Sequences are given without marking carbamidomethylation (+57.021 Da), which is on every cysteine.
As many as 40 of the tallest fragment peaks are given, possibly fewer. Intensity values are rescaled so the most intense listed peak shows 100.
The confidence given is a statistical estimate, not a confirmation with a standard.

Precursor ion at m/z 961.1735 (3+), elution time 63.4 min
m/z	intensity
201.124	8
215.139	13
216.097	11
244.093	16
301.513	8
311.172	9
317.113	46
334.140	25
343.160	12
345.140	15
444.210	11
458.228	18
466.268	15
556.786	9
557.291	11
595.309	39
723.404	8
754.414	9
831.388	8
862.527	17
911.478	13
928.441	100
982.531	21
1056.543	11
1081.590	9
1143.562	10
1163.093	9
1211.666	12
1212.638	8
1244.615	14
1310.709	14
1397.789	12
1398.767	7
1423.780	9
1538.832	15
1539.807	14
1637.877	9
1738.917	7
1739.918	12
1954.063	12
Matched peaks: 334.140 (y2 +WE) | 831.388 (y7) | 928.441 (y8 +P) | 1056.543 (y9 +K) | 1143.562 (y10 +S) | 1244.615 (y11 +T) | 1163.093 (y21 2+) | 1212.638 (y22 2+ +V) | 215.139 (b2 +IT) | 458.228 (b4 +NE) | 557.291 (b5 +V) | 556.786 (b10 2+) | 1310.709 (b12 +VV) | 1423.780 (b13 +L) | 1538.832 (b14 +D) | 1637.877 (b15 +V) | 1738.917 (b16 +T) | 1954.063 (b18 +SK) | 311.172 (b3-H2O) | 201.124 (int VT) | 216.097 (int TN) | 244.093 (int NE) | 343.160 (int NEV) | 345.140 (int TNE) | 444.210 (int TNEV) | 466.268 (int PPGTI) | 595.309 (int PPGTIE) | 1739.918 (b16 isotope)
Potential peptides:
  ITNEVADVNRVVLDVTSKPPGTIEWE (confidence 0.99)
PTMs: none
Chemical formula: C127H205N33O43
Mass error: +4.1 ppm
Backbone bonds with an ion: 13 of 25
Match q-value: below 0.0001
Protein match: GMP synthase [glutamine-hydrolyzing] (guaA, A0ABY6IA81)
Residues: 501-526
Residues whose order the peaks leave open: I1-T2, N3-E4, A6-R10, P20-E24, W25-E26

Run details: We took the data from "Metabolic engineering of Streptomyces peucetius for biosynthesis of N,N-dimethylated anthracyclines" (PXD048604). Source organism: Streptomyces peucetius subsp. caesius. Protease for the digest: trypsin. Acquired on Q Exactive HF with HCD.